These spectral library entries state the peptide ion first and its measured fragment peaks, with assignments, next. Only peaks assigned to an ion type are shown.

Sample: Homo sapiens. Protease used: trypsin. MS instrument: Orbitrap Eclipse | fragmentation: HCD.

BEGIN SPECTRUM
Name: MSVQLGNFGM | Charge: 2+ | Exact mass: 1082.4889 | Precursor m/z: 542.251
120.080 100 "imm. F",
150.058 57 "y1",
86.096 41 "imm. L/I",
207.079 32 "y2",
525.214 27 "y5",
559.292 24 "b5",
446.207 22 "b4",
104.052 20 "imm. M",
638.296 19 "y6",
228.134 18 "internal VQ",
300.137 17 "b3-H2O",
354.148 16 "y3",
533.742 14 "precursor-NH3++",
84.044 12 "imm. Q-NH3",
319.140 12 "internal GNF",
730.354 12 "b7",
219.080 10 "b2",
877.418 10 "b8",
315.167 9 "internal SVQ",
87.055 7 "imm. N",
191.085 7 "a2",
172.072 7 "internal GN",
201.069 6 "b2-H2O",
242.151 6 "internal QL",
101.070 5 "imm. Q"
END SPECTRUM
Certainty: 0.99

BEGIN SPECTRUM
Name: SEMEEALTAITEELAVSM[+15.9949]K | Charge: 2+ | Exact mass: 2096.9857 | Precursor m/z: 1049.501
381.182 100 "y3",
1023.509 49 "y9",
1136.608 40 "y10",
1040.486 33 "precursor-H2O++",
677.245 33 "b6",
1308.681 32 "y12",
1717.841 31 "b16",
1421.755 31 "y13",
480.244 29 "y4",
790.343 29 "b7",
551.289 27 "y5",
217.080 26 "b2",
294.150 26 "y2",
348.124 25 "b3",
130.086 22 "y1-NH3"
END SPECTRUM
Certainty: 0.99

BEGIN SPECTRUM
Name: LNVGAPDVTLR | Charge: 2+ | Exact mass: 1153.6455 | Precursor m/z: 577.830
828.459 100 "y8",
700.400 96 "y6",
228.134 85 "b2",
927.527 47 "y9",
86.096 28 "imm. L/I",
488.320 26 "y4",
327.203 20 "b3",
175.119 19 "y1",
771.434 17 "y7",
455.263 15 "b5",
211.108 14 "b2-NH3",
213.087 13 "internal PD",
186.124 12 "internal NV-CO",
200.139 12 "a2",
438.235 11 "b5-NH3",
214.118 9 "internal NV",
464.267 8 "y9++",
350.704 7 "y6++",
312.156 7 "internal PDV",
367.199 7 "b4-NH3",
372.226 6 "y3-NH3",
271.140 6 "internal NVG",
603.346 6 "y5",
389.250 5 "y3",
129.102 5 "internal VG-CO",
384.229 5 "b4",
226.119 4 "internal GAP",
157.097 4 "internal VG"
END SPECTRUM
Certainty: 0.99